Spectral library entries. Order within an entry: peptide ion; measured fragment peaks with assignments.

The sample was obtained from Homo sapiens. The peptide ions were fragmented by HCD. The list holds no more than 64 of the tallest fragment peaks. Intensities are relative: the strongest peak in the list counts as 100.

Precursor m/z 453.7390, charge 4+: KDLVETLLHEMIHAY
#1 110.071 (100) = immonium H
#2 129.102 (12)
#3 130.050 (7)
#4 136.076 (14) = immonium Y
#5 165.054 (6)
#6 166.061 (7)
#7 182.081 (23) = y(1)
#8 183.149 (7)
#9 187.144 (24) = int. TL-CO
#10 201.123 (10) = int. DL-CO
#11 206.133 (15)
#12 209.105 (12)
#13 213.087 (6)
#14 214.646 (13)
#15 215.137 (12) = int. TL
#16 223.155 (6) = int. LH-CO
#17 226.118 (18) = b(2)-H2O
#18 227.101 (14) = b(2)-NH3
#19 229.118 (8) = int. DL
#20 234.123 (6)
#21 244.129 (47) = b(2)
#22 251.150 (20) = int. LH
#23 253.118 (19) = y(2)
#24 267.108 (7) = int. HE
#25 324.649 (15)
#26 326.171 (6)
#27 339.202 (23) = b(3)-H2O
#28 340.183 (11) = b(3)-NH3
#29 343.197 (10)
#30 357.212 (80) = b(3)
#31 360.167 (7)
#32 380.192 (6) = int. LHE
#33 381.191 (12)
#34 390.176 (28) = y(3)
#35 398.148 (5) = int. HEM
#36 416.709 (6)
#37 428.286 (11) = a(4)
#38 438.277 (7)
#39 450.704 (41) = y(7) 2+
#40 456.281 (44) = b(4)
#41 474.260 (5)
#42 488.257 (11)
#43 503.260 (6) = y(4)
#44 507.246 (26) = y(8) 2+
#45 511.232 (22) = int. LHEM
#46 523.775 (5)
#47 543.773 (9)
#48 563.789 (10) = y(9) 2+
#49 582.266 (7)
#50 585.324 (9) = b(5)
#51 594.323 (5)
#52 614.312 (14) = y(10) 2+
#53 624.316 (10)
#54 634.300 (8) = y(5)
#55 648.289 (6)
#56 660.822 (6)
#57 669.827 (9) = y(11)-H2O 2+
#58 705.355 (7)
#59 725.363 (7)
#60 763.342 (16) = y(6)
#61 836.394 (8)
#62 838.447 (9)
#63 900.401 (16) = y(7)
#64 949.480 (10)
Confidence in the match: 99%

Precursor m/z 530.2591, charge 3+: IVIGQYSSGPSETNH
#1 110.072 (27) = immonium H
#2 120.081 (14)
#3 122.098 (5)
#4 129.103 (13)
#5 130.066 (31)
#6 132.557 (5)
#7 136.076 (69) = immonium Y
#8 147.113 (10)
#9 156.077 (30) = y(1)
#10 159.092 (34)
#11 169.134 (8)
#12 171.112 (6) = int. IG
#13 180.454 (5)
#14 180.569 (5)
#15 185.165 (100) = a(2)
#16 186.088 (15) = y(3) 2+
#17 188.139 (10)
#18 197.128 (6)
#19 200.140 (6)
#20 201.104 (7)
#21 201.122 (12)
#22 204.123 (81)
#23 213.160 (64) = b(2)
#24 246.126 (7)
#25 248.149 (28)
#26 249.123 (13)
#27 253.141 (28)
#28 257.092 (34)
#29 258.144 (6)
#30 270.119 (14) = y(2)
#31 274.119 (12)
#32 277.118 (35)
#33 288.846 (8)
#34 299.171 (37) = int. IGQ
#35 301.142 (10)
#36 326.243 (8) = b(3)
#37 342.652 (83) = y(6) 2+
#38 371.165 (49) = y(3)
#39 380.229 (16)
#40 391.079 (7)
#41 393.723 (65)
#42 413.673 (7)
#43 424.254 (57)
#44 462.244 (15)
#45 500.210 (12) = y(4)
#46 511.323 (27) = b(5)
#47 572.302 (11)
#48 587.240 (38) = y(5)
#49 588.255 (9)
#50 590.317 (17)
#51 678.626 (9)
#52 679.815 (11) = y(13)-H2O 2+
#53 684.294 (49) = y(6)
#54 685.391 (11)
#55 689.387 (17)
#56 723.318 (10) = y(7)-H2O
#57 741.319 (47) = y(7)
#58 786.439 (92)
#59 828.347 (30) = y(8)
#60 873.471 (11)
#61 880.100 (9)
#62 915.384 (13) = y(9)
#63 1417.644 (10)
#64 1461.631 (10)
Confidence in the match: 99%

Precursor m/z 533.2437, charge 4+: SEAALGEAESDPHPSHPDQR
#1 110.072 (16) = immonium H
#2 126.055 (9)
#3 129.103 (7)
#4 141.066 (9)
#5 154.050 (12)
#6 157.134 (17) = int. AL-CO
#7 159.076 (21) = int. GE-CO
#8 166.061 (15)
#9 167.056 (10)
#10 171.077 (12)
#11 171.113 (7) = int. LG
#12 173.092 (8) = int. EA-CO
#13 175.119 (9) = y(1)
#14 185.129 (10) = int. AL
#15 187.071 (30) = int. GE
#16 189.087 (43) = a(2)
#17 201.087 (18) = int. EA
#18 207.124 (10) = int. PH-CO
#19 217.082 (68) = b(2)
#20 221.085 (18)
#21 223.155 (9)
#22 225.043 (23)
#23 235.119 (59) = int. PH
#24 239.095 (60)
#25 251.150 (32)
#26 258.108 (19) = int. GEA
#27 258.133 (9) = y(4) 2+
#28 270.108 (8) = b(3)-H2O
#29 288.119 (54) = b(3)
#30 295.104 (13)
#31 299.062 (20)
#32 303.178 (71) = y(2)
#33 341.146 (10) = b(4)-H2O
#34 346.225 (18)
#35 357.509 (10) = y(9) 3+
#36 359.156 (23) = b(4)
#37 364.235 (25)
#38 369.123 (10)
#39 410.719 (25)
#40 418.704 (24) = y(7) 2+
#41 419.195 (11)
#42 445.229 (13)
#43 454.234 (15) = b(5)-H2O
#44 487.235 (8) = y(8) 2+
#45 515.258 (24) = y(4)
#46 518.272 (7)
#47 525.616 (10)
#48 525.780 (9)
#49 535.760 (100) = y(9) 2+
#50 590.849 (10)
#51 602.332 (17)
#52 636.787 (17) = y(11) 2+
#53 666.356 (7)
#54 692.301 (11) = y(12)-H2O 2+
#55 701.308 (19) = y(12) 2+
#56 713.395 (7)
#57 723.375 (12)
#58 736.829 (42) = y(13) 2+
#59 768.343 (15)
#60 820.436 (12)
#61 829.862 (31) = y(15) 2+
#62 836.401 (97) = y(7)
#63 1070.521 (15) = y(9)
#64 1071.510 (10)
Confidence in the match: 99%

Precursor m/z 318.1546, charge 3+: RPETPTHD
#1 110.072 (35) = immonium H
#2 112.088 (4) = immonium R-NH3
#3 113.587 (6)
#4 134.045 (7) = y(1)
#5 134.993 (10)
#6 138.066 (4)
#7 140.071 (6)
#8 150.055 (4)
#9 150.989 (5)
#10 156.077 (3)
#11 157.109 (4)
#12 166.965 (13)
#13 167.020 (3)
#14 167.082 (9)
#15 168.066 (4)
#16 183.015 (6)
#17 185.092 (9)
#18 194.129 (5)
#19 195.088 (5)
#20 195.113 (25)
#21 199.108 (4) = int. TP
#22 210.622 (8)
#23 217.195 (3)
#24 221.104 (5) = int. TH-H2O
#25 222.087 (3)
#26 225.093 (4)
#27 226.166 (3) = a(2)
#28 235.106 (42) = y(4) 2+
#29 236.150 (6) = b(2)-H2O
#30 237.135 (5) = b(2)-NH3
#31 239.114 (20) = int. TH
#32 253.093 (11) = y(2)-H2O
#33 253.177 (6)
#34 254.161 (100) = b(2)
#35 255.991 (4)
#36 259.148 (3)
#37 264.135 (4)
#38 271.104 (69) = y(2)
#39 272.022 (4)
#40 281.088 (3)
#41 299.272 (11)
#42 300.144 (5)
#43 306.147 (8)
#44 312.150 (3) = parent-H2O 3+
#45 324.155 (4)
#46 332.141 (3)
#47 336.167 (7) = int. PTH
#48 338.109 (24)
#49 339.214 (5)
#50 354.140 (4) = y(3)-H2O
#51 355.209 (15) = a(3)
#52 365.193 (37) = b(3)-H2O
#53 372.152 (37) = y(3)
#54 382.134 (8)
#55 383.204 (94) = b(3)
#56 407.166 (7)
#57 422.252 (6)
#58 439.231 (2)
#59 440.227 (4)
#60 451.195 (11) = y(4)-H2O
#61 456.256 (9) = a(4)
#62 466.242 (5) = b(4)-H2O
#63 469.205 (52) = y(4)
#64 484.251 (8) = b(4)
Confidence in the match: 99%

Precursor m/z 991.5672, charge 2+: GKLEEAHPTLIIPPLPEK
#1 110.071 (7) = immonium H
#2 126.055 (2)
#3 129.102 (19) = y(1)-H2O
#4 130.086 (13) = y(1)-NH3
#5 147.112 (25) = y(1)
#6 175.118 (5)
#7 183.076 (4)
#8 186.123 (7) = b(2)
#9 195.112 (2) = int. PP
#10 199.107 (8) = int. PT
#11 211.071 (8)
#12 212.102 (6)
#13 227.102 (16) = int. PE
#14 235.119 (2) = int. HP
#15 240.097 (14)
#16 258.145 (11) = y(2)-H2O
#17 272.171 (14)
#18 276.156 (13) = y(2)
#19 281.196 (2) = b(3)-H2O
#20 308.196 (17) = int. IPP
#21 311.136 (8)
#22 355.198 (6) = y(3)-H2O
#23 373.207 (89) = y(3)
#24 375.222 (4)
#25 394.169 (9)
#26 412.179 (4)
#27 425.275 (6) = int. PTLI
#28 428.247 (4) = b(4)
#29 454.157 (8)
#30 507.254 (5)
#31 534.289 (6) = int. PPLPE
#32 538.788 (5) = b(10) 2+
#33 552.298 (7)
#34 567.239 (6)
#35 583.338 (6) = y(5)
#36 628.330 (7) = b(6)
#37 655.376 (2)
#38 662.386 (8) = y(6)-H2O
#39 680.397 (100) = y(6)
#40 700.395 (6) = b(13) 2+
#41 732.355 (4)
#42 733.359 (4)
#43 737.394 (16) = a(7)
#44 747.373 (4) = b(7)-H2O
#45 765.387 (48) = b(7)
#46 793.480 (6) = y(7)
#47 897.499 (2)
#48 982.513 (5)
#49 1076.564 (6) = b(10)
#50 1153.522 (9)
#51 1189.654 (20) = b(11)
#52 1199.665 (6)
#53 1217.751 (29) = y(11)
#54 1219.744 (5)
#55 1248.626 (2)
#56 1249.650 (5)
#57 1284.709 (4) = b(12)-H2O
#58 1302.737 (45) = b(12)
#59 1354.791 (5) = y(12)
#60 1355.800 (6) = y(12) M+1
#61 1425.834 (2) = y(13)
#62 1433.689 (5)
#63 1434.673 (5)
#64 1609.943 (11) = b(15)
Confidence in the match: 99%

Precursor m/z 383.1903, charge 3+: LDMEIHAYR
#1 102.055 (11) = immonium E
#2 104.053 (23) = immonium M
#3 110.071 (61) = immonium H
#4 117.066 (6)
#5 120.081 (44)
#6 129.102 (38)
#7 130.086 (14)
#8 136.076 (11) = immonium Y
#9 141.102 (24)
#10 147.112 (23)
#11 155.118 (9)
#12 157.133 (20)
#13 158.092 (7) = y(1)-NH3
#14 166.060 (8)
#15 169.133 (7)
#16 171.076 (55)
#17 173.128 (19)
#18 175.119 (49) = y(1)
#19 183.112 (24)
#20 185.128 (7)
#21 187.144 (7)
#22 188.074 (7)
#23 197.128 (6)
#24 201.123 (25) = a(2)
#25 207.112 (6)
#26 209.103 (17) = int. HA
#27 215.137 (8)
#28 219.079 (75) = int. DM-CO
#29 226.154 (14)
#30 229.117 (12) = b(2)
#31 233.095 (17) = int. ME-CO
#32 244.165 (63)
#33 247.074 (44) = int. DM
#34 251.150 (13) = int. IH
#35 261.090 (19) = int. ME
#36 265.154 (13)
#37 271.143 (7)
#38 273.642 (60) = y(4) 2+
#39 293.148 (11)
#40 322.216 (8)
#41 329.193 (16)
#42 330.184 (20) = y(5) 2+
#43 338.181 (20) = y(2)
#44 339.729 (8)
#45 357.251 (10)
#46 362.182 (6) = int. EIH-H2O
#47 376.116 (24) = int. DME
#48 380.190 (6) = int. EIH
#49 385.699 (15) = y(6)-H2O 2+
#50 392.224 (6)
#51 409.218 (71) = y(3)
#52 409.740 (7)
#53 456.316 (12)
#54 460.225 (10) = y(7) 2+
#55 476.260 (27)
#56 503.329 (10)
#57 517.739 (7) = y(8) 2+
#58 529.251 (7) = y(4)-NH3
#59 546.277 (100) = y(4)
#60 579.288 (8)
#61 618.356 (17)
#62 659.361 (49) = y(5)
#63 788.403 (42) = y(6)
#64 818.467 (7)
Confidence in the match: 99%